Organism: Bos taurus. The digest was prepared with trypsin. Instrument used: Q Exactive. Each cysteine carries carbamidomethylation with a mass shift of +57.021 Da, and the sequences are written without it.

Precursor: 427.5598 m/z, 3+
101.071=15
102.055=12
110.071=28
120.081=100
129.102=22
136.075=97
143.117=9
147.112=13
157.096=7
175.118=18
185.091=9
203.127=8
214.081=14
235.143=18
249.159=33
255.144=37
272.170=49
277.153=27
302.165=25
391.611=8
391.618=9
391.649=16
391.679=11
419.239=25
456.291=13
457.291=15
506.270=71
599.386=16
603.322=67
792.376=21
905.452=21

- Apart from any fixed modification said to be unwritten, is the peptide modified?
  The answer is no.

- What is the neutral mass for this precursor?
  1279.658 Da. Working: subtract the proton mass 1.00728 from the m/z, then multiply by 3.

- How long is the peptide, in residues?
  It has 12 residues.

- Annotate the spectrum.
  120.081 imm. F, 136.075 imm. Y, 506.270 y4, 603.322 y5, 272.170 y2, 255.144 y2-17, 249.159 a2, 277.153 b2, 302.165 y5^2+, 419.239 y3, 905.452 y9, 175.118 y1, 185.091 internal PS, 157.096 internal PS-28

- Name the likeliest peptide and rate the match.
  1. IYVSGSAPSFPR - 99%

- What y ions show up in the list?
  y1, y2, y3, y4, y5 and y9.